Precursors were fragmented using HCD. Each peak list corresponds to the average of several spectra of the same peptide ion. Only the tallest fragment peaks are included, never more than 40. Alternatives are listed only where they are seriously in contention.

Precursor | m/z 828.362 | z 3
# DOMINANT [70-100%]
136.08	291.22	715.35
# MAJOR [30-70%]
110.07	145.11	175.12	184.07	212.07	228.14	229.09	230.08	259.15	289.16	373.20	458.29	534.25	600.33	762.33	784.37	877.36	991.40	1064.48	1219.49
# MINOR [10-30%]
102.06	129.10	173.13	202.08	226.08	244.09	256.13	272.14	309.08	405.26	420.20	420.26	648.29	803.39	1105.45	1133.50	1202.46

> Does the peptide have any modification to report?
Yes, the peptide carries an iTRAQ 4-plex tag on the N-terminus.

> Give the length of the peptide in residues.
It has 20 residues.

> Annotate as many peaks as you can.
m/z 175.12: y1 +R
m/z 289.16: y2 +N
m/z 420.20: y3 +M
m/z 534.25: y4 +N
m/z 648.29: y5 +N
m/z 762.33: y6 +N
m/z 877.36: y7 +D
m/z 991.40: y8 +N
m/z 1105.45: y9 +N
m/z 1219.49: y10 +N
m/z 259.15: b1 +(itraq4)-N
m/z 373.20: b2 +N
m/z 600.33: b4 +LN
m/z 715.35: b5 +D
m/z 1064.48: b8 +SFD
m/z 272.14: y2-NH3
m/z 1202.46: y10-NH3
m/z 784.37: b6-H2O
m/z 1133.50: b9-H2O
m/z 458.29: a3
m/z 202.08: int. ND-CO
m/z 228.14: int. NL
m/z 229.09: int. NN
m/z 230.08: int. ND
m/z 145.11: whole tag

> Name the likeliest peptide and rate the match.
(itraq4)-NNLNDSFDSLNNNDNNNMNR
Match probability: 99%

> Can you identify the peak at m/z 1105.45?
The m/z 1105.45 peak is y9, meaning the last 9 residues (NNDNNNMNR), charge 1+.

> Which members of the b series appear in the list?
b1, b2, b4, b5 and b8.

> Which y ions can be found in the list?
y1, y2, y3, y4, y5, y6, y7, y8, y9 and y10.